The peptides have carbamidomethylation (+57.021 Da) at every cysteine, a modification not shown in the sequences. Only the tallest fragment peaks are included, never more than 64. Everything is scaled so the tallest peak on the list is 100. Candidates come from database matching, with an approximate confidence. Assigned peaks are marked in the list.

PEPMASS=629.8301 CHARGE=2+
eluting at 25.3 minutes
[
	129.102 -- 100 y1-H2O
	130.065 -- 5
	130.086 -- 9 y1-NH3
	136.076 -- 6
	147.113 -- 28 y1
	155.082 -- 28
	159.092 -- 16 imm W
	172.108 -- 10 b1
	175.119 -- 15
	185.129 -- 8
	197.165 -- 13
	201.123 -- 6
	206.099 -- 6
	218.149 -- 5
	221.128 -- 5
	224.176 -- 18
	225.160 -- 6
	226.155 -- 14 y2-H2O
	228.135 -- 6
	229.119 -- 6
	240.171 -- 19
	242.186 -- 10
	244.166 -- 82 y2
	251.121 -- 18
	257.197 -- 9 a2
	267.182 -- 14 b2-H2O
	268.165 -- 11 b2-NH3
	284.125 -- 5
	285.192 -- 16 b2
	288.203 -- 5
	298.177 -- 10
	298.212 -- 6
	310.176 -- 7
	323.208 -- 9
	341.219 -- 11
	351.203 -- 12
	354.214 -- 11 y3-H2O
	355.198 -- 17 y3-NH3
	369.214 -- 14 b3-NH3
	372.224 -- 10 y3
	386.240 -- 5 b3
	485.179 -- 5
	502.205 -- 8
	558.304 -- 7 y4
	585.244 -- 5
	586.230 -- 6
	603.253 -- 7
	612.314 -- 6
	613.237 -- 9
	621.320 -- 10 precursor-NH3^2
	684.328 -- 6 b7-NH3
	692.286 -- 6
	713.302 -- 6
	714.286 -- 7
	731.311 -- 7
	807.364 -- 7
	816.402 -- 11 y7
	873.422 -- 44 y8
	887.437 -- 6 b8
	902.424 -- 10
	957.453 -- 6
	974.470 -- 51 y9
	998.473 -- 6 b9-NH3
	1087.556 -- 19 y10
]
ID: [Carbamyl]-KLTGGSNWQPK [99%]
Modified residues: carbamylation on the N-terminus
Backbone bonds with an ion: 8 of 10
Species: Homo sapiens
Neutral mass: 1257.646 Da
Order taken from the database: G5-N7

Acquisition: The sample comes from Homo sapiens. Protease used: trypsin. The fragments were produced by HCD.